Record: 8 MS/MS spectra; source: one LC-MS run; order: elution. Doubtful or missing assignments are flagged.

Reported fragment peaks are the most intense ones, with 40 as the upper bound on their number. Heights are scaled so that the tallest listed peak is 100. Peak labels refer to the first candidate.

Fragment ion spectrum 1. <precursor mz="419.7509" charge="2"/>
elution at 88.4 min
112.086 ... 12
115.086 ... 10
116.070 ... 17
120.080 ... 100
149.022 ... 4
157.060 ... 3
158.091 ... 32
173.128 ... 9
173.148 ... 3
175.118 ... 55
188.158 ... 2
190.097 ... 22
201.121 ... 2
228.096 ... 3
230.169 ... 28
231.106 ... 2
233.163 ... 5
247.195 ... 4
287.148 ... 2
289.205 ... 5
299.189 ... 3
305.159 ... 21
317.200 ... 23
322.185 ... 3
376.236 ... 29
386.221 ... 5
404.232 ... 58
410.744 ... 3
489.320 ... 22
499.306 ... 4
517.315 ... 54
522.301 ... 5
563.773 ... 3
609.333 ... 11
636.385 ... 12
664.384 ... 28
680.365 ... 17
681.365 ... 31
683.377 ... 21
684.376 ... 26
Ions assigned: no assignments
Call: unknown
Precursor neutral mass: 837.487 Da

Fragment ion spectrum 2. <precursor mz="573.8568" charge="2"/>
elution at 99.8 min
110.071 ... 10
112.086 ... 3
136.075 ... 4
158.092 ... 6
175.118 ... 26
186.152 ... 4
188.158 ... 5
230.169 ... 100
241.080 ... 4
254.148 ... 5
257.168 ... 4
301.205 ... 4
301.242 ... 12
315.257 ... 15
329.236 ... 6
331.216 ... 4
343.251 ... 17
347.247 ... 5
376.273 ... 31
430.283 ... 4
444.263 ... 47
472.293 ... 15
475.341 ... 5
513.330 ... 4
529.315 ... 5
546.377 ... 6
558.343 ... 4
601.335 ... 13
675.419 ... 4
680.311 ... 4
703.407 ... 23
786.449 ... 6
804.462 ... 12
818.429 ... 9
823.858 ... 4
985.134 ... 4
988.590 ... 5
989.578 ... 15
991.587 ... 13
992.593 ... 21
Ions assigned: no assignments
Call: no confident match
Precursor neutral mass: 1145.699 Da

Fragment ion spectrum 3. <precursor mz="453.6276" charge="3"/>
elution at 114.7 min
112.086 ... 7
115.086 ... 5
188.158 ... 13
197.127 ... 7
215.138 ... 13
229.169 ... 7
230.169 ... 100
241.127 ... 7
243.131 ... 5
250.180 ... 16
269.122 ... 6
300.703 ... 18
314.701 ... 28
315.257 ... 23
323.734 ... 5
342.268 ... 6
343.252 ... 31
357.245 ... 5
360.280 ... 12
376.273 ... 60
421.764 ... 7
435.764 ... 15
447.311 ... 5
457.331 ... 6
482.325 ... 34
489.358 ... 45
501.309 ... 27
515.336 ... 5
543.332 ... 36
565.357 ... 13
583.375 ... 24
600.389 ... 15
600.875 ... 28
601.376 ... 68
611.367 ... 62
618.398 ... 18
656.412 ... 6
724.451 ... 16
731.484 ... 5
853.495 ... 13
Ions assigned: no assignments
Call: unidentified
Precursor neutral mass: 1357.861 Da

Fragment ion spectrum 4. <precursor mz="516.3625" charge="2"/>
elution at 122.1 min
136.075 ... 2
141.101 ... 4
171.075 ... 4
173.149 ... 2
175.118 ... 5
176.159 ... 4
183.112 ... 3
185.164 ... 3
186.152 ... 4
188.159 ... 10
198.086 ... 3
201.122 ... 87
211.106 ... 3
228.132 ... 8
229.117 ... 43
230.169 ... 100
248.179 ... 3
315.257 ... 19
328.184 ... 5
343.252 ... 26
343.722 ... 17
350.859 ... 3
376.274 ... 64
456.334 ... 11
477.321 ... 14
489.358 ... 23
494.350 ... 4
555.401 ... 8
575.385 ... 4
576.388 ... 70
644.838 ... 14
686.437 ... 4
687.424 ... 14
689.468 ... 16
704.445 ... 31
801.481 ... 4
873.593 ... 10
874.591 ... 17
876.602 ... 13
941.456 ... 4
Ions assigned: no assignments
Call: no reliable match
Precursor neutral mass: 1030.710 Da

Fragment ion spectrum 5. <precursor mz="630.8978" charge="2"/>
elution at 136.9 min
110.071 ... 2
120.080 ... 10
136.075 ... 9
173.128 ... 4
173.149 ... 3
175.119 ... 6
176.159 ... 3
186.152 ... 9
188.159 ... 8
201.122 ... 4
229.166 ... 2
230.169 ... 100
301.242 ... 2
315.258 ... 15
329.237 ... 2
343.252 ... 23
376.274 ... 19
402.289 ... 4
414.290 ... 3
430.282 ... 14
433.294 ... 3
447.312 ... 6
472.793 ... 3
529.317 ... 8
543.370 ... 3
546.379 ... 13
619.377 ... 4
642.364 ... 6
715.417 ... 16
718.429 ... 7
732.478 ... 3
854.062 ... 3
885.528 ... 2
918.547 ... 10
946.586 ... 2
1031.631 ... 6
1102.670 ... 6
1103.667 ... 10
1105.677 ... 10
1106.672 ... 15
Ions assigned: y1 +K(+229.16) = 376.27 | y2 +G = 433.29 | y3 +L = 546.38 | y5 +SV = 732.48 | y7 +AD = 918.55 | b1 +(+229.16)-L = 343.25 | b2 +A = 414.29 | b3 +D = 529.32 | b5 +SV = 715.42 | b7 +LG = 885.53 | a1 = 315.26 | whole tag = 230.17
Call: (+229.16)-LADSVLGK(+229.16)
P(correct): 35%
Alternative assignments: (+229.16)-LADSLVGK(+229.16) (confidence 30%)
Precursor neutral mass: 1259.781 Da

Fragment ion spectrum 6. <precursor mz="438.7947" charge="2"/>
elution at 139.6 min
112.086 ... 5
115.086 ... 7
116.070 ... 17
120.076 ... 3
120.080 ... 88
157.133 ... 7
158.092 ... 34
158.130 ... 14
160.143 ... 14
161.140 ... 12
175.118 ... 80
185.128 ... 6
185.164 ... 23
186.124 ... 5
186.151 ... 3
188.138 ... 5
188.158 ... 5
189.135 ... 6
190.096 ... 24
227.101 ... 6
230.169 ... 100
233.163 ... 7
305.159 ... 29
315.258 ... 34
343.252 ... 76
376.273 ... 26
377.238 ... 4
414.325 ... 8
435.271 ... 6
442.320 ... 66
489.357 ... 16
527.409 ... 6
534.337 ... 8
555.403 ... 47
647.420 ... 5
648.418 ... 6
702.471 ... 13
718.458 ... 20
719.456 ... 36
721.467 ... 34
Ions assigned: no assignments
Call: unassigned
Precursor neutral mass: 875.575 Da

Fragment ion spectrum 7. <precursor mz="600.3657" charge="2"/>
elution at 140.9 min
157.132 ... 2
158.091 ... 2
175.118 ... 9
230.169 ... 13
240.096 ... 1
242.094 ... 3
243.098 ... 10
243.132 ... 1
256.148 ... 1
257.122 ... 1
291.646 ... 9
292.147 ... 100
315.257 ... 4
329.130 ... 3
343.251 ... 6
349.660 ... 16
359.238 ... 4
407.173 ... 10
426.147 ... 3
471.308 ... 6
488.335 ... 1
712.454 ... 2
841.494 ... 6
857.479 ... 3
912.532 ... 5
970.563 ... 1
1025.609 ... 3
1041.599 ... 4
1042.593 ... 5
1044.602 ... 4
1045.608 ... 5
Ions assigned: y1 +R = 175.12 | y3 +AL = 359.24 | y7 = 857.48 | b1 +(+229.16)-L = 343.25 | b2 +Q = 471.31 | b4 +QL = 712.45 | b5 +E = 841.49 | b6 +A = 912.53 | b7 +L = 1025.61 | y1-17 = 158.09 | a1 = 315.26 | whole tag = 230.17
Call: (+229.16)-LQQLEALR
P(correct): 85%
Monoisotopic mass: 1198.7237 Da | Backbone bonds with an ion: 6 of 7 | Precursor neutral mass: 1198.717 Da

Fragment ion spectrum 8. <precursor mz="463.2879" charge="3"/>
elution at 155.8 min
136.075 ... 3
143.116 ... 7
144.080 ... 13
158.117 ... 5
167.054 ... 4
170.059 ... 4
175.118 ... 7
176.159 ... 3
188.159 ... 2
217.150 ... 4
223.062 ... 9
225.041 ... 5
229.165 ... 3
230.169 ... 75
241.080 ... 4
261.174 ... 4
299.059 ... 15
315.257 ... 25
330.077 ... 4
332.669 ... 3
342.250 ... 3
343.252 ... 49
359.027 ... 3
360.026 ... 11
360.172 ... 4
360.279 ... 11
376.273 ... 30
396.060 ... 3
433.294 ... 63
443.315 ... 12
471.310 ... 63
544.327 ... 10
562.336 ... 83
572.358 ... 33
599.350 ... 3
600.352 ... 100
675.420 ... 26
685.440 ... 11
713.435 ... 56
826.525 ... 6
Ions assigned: no assignments
Call: unassigned
Precursor neutral mass: 1386.842 Da

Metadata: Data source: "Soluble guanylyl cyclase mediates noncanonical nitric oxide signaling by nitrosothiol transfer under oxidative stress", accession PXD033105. Species in the dataset: Mus musculus and Rattus norvegicus. Digestion of the proteins employed trypsin. Data acquired on Q Exactive HF.